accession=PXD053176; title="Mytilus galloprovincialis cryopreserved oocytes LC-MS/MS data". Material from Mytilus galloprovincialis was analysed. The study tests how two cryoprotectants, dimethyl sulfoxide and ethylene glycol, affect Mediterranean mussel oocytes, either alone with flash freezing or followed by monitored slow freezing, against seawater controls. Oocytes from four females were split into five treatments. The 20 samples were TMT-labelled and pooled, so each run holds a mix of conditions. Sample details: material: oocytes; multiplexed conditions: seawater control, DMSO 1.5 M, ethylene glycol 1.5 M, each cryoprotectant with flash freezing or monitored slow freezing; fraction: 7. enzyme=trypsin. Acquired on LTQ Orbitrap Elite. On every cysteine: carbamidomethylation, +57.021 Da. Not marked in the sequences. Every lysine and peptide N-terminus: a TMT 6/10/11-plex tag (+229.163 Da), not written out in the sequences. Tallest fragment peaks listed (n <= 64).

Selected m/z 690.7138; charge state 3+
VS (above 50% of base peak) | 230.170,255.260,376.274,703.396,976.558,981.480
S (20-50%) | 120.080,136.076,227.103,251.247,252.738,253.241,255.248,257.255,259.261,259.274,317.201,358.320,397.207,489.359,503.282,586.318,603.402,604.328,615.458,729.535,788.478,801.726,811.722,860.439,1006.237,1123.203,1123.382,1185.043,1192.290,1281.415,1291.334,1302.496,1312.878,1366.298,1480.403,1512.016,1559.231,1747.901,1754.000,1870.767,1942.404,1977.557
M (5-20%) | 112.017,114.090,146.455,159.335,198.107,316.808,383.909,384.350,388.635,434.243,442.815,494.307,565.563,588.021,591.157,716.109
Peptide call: SWTVYDIPEFNLK
Conf.: 99%
Modified residues: only the fixed ones
Elemental formula: C93[13C]8H150N18[15N]2O26
Theoretical neutral mass: 2069.1239 Da
Share of listed intensity explained: 31%
Bond coverage: 9 of 12
Species: Mytilus galloprovincialis
Measured neutral mass: 2069.120 Da
Fragment ions: 120.080 immonium F | 136.076 immonium Y | 230.170 cleaved tag | 317.201 b1 | 376.274 y1 | 489.359 y2 | 503.282 b2 | 586.318 b3-H2O | 603.402 y3 | 604.328 b3 | 703.396 b4 | 976.558 y6 | 981.480 b6